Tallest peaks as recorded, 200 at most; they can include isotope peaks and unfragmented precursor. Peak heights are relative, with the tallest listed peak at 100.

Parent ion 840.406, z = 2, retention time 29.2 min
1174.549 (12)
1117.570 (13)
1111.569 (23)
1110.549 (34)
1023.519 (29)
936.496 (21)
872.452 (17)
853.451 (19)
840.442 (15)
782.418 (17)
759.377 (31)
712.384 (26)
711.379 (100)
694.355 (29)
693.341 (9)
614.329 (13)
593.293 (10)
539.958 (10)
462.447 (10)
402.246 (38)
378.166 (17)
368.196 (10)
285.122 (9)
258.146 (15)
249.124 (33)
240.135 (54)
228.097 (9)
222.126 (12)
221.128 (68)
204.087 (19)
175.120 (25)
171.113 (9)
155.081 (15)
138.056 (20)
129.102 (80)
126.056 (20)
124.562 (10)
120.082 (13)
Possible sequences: {"TFEKSSM[Oxidation]AAPPDNLR": "99%"}
PTMs: oxidation on M7 | Chemical formula: C71H114N20O25S | Intensity explained: 63% | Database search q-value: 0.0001 | Neutral mass: 1678.797 Da | Termini: one end was not made by the enzyme
Matched peaks: 120.08: immonium F, 175.12: y1, 221.13: a2, 240.14: AAP internal, 249.12: b2, 258.15: EK internal, 378.17: b3, 402.25: y3, 593.29: b5, 614.33: y5, 694.36: y6-NH3, 711.38: y6, 712.38: y6 isotope, 782.42: y7, 853.45: y8, 936.50: y9-CH4SO, 1023.52: y10-CH4SO, 1110.55: y11-CH4SO, 1174.55: y11

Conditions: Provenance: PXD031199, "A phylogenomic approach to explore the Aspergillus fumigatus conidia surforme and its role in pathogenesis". Proteins were subjected to digestion with trypsin. The experiment used Q Exactive HF as its mass spectrometer.